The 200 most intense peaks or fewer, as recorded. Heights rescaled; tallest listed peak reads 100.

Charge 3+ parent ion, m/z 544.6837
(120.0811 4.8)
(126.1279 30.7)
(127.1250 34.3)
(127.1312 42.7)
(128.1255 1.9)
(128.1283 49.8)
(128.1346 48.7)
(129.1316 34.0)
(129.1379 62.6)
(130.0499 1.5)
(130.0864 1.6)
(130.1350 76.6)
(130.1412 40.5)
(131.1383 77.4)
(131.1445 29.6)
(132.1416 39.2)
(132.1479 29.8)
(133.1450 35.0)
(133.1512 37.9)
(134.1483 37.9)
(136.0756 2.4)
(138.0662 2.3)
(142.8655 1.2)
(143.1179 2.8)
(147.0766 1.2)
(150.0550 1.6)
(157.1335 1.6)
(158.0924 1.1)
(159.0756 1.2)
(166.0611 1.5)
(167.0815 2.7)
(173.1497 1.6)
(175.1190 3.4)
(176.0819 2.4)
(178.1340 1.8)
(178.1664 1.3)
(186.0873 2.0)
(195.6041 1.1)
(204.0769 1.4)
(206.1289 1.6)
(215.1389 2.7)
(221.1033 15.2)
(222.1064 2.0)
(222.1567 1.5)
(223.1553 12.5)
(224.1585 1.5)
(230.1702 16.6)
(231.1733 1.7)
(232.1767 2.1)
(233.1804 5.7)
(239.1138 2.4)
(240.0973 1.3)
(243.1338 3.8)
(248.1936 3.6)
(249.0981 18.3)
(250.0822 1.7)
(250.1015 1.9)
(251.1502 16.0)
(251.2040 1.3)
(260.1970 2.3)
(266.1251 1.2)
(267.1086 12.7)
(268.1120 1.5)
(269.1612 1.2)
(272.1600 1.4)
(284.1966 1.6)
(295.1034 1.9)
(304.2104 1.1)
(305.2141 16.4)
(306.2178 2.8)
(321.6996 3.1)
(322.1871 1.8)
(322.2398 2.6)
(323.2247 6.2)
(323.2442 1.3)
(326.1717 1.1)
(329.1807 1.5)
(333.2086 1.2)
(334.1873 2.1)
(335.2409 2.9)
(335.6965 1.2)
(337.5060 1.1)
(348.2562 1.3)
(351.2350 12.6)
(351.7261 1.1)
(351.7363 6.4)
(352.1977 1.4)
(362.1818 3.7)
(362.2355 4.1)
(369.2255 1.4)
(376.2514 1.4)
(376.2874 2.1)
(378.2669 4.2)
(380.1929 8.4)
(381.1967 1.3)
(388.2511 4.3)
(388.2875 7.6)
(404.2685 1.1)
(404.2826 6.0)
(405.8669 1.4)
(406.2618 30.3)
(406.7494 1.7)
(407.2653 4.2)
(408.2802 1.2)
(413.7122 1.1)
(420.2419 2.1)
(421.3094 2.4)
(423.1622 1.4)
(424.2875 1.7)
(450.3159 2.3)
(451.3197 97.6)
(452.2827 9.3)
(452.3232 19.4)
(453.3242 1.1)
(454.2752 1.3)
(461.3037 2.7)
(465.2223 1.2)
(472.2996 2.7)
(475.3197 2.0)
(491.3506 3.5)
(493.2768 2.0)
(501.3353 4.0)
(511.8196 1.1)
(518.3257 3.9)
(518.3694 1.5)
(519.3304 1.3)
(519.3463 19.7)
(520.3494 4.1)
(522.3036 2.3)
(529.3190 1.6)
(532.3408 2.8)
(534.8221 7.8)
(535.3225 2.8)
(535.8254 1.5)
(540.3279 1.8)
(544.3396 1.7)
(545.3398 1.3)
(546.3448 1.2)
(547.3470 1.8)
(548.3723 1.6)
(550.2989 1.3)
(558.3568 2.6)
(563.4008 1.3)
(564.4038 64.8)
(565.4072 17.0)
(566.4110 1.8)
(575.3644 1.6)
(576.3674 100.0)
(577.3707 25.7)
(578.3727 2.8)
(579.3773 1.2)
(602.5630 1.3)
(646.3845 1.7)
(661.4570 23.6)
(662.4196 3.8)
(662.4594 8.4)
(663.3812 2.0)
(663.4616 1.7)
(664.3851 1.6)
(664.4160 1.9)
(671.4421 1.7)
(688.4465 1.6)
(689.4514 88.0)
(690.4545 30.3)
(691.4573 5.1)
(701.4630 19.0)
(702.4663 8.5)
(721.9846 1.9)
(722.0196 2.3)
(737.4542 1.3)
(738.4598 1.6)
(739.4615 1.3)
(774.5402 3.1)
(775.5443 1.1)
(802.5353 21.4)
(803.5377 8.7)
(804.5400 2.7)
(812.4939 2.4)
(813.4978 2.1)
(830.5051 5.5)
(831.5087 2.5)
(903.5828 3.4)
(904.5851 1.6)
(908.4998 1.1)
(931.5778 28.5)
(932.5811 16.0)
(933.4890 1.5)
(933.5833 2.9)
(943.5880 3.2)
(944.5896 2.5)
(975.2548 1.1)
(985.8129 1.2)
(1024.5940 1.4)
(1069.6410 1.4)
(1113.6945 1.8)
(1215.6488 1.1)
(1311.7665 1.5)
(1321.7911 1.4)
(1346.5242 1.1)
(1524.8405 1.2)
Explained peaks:
126.1279: reporter
127.1250: reporter
127.1312: reporter
128.1255: reporter
128.1283: reporter
128.1346: reporter
129.1316: reporter
129.1379: reporter
130.1350: reporter
130.1412: reporter
131.1383: reporter
131.1445: reporter
132.1416: reporter
132.1479: reporter
133.1450: reporter
133.1512: reporter
134.1483: reporter
215.1389: IE-CO internal
223.1553: HL-CO internal
224.1585: HL-CO internal isotope
239.1138: EH-CO internal
243.1338: IE internal
249.0981: EH-H2O internal
250.1015: EH-H2O internal isotope
251.1502: HL internal
267.1086: EH internal
268.1120: EH internal isotope
284.1966: IGI internal
305.2141: whole tag
306.2178: whole tag isotope
351.2350: y3++
351.7363: y3++ isotope
362.1818: IEH-H2O internal
378.2669: a1
380.1929: IEH internal
381.1967: IEH internal isotope
406.2618: b1
406.7494: y4-H2O++
407.2653: b1 isotope
451.3197: y1
452.3232: y1 isotope
453.3242: y1 2nd isotope
472.2996: y5++
491.3506: a2
493.2768: IIEH internal
501.3353: b2-H2O
519.3463: b2
520.3494: b2 isotope
534.8221: b7++
535.3225: b7++ isotope
535.8254: b7++ 2nd isotope
548.3723: a3
558.3568: b3-H2O
564.4038: y2
565.4072: y2 isotope
566.4110: y2 2nd isotope
576.3674: b3
577.3707: b3 isotope
578.3727: b3 2nd isotope
579.3773: b3 3rd isotope
661.4570: a4
662.4594: a4 isotope
663.4616: a4 2nd isotope
671.4421: b4-H2O
689.4514: b4
690.4545: b4 isotope
691.4573: b4 2nd isotope
701.4630: y3
702.4663: y3 isotope
774.5402: a5
775.5443: a5 isotope
802.5353: b5
803.5377: b5 isotope
804.5400: b5 2nd isotope
812.4939: y4-H2O
813.4978: y4-H2O isotope
830.5051: y4
831.5087: y4 isotope
903.5828: a6
904.5851: a6 isotope
931.5778: b6
932.5811: b6 isotope
933.5833: b6 2nd isotope
943.5880: y5
944.5896: y5 isotope
1113.6945: y7
Top candidate: [+304.2071]-TIGIIEHLK[+304.2071]
Certainty: secure
Not ruled out: none
Modified residues: a TMTpro tag on the N-terminus and a TMTpro tag on K9
Formula: C63[13C]14H132N14[15N]4O19
Theoretical neutral mass: 1631.0267 Da
Precursor error: +1.6 ppm
Intensity explained: 86%
Bond coverage: 8 of 8
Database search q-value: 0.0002
Order taken from the database: none

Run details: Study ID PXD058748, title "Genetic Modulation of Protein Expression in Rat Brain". Sample from Rattus norvegicus. Sample conditions: material: whole brain. The protease here was trypsin. Fragment spectra were generated by HCD and measured on Orbitrap Fusion.